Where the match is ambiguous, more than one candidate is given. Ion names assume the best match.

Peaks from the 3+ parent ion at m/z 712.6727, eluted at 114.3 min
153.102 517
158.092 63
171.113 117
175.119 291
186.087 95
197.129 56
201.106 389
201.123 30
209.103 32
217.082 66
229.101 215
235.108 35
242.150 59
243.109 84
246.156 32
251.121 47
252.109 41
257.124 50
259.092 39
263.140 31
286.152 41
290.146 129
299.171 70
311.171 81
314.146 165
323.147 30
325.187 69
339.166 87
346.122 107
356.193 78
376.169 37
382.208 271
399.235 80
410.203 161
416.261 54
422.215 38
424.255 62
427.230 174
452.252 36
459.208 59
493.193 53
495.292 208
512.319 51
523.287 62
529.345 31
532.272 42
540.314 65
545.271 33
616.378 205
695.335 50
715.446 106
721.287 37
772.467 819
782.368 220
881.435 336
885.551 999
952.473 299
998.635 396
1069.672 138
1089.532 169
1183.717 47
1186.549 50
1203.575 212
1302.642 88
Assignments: {"a2": 201.106, "y7": 881.435, "y8": 952.473, "y1": 175.119, "y6": 782.368, "b2": 229.101, "y10": 1203.575, "y9": 1089.532, "y2": 290.146, "internal SEE": 346.122, "y11": 1302.642, "y5-H2O(2+)": 339.166, "y1-NH3": 158.092, "internal SEEL": 459.208, "internal FSEE": 493.193, "y10-NH3": 1186.549, "y5": 695.335, "y4": 532.272, "internal VNHA": 422.215, "b6": 721.287, "b3": 376.169, "y9(2+)": 545.271, "internal NHA": 323.147}
Rank 1: PMFSEELVNHAVSYLEDR
Assignment confidence: 0.99
Molecular formula: C94H142N24O31S | Precursor mass error: -1.4 ppm | Cleavages seen: 13 of 17 | Source protein: Type II NADH:quinone oxidoreductase (SAV0941, Q99VE0) | Protein positions: 208-225 | Termini: one end was not made by the enzyme | Order taken from the database: P1-M2, S4-E6, L15-E16

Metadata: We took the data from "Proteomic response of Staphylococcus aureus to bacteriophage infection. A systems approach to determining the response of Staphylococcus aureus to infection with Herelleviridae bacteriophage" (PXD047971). In terms of species, the sample is from Staphylococcus aureus. Sample conditions: strain: SA191REV (sequence type 239); material: cells; medium: LB. Proteins were subjected to digestion with trypsin. Instrument of acquisition: Q Exactive HF.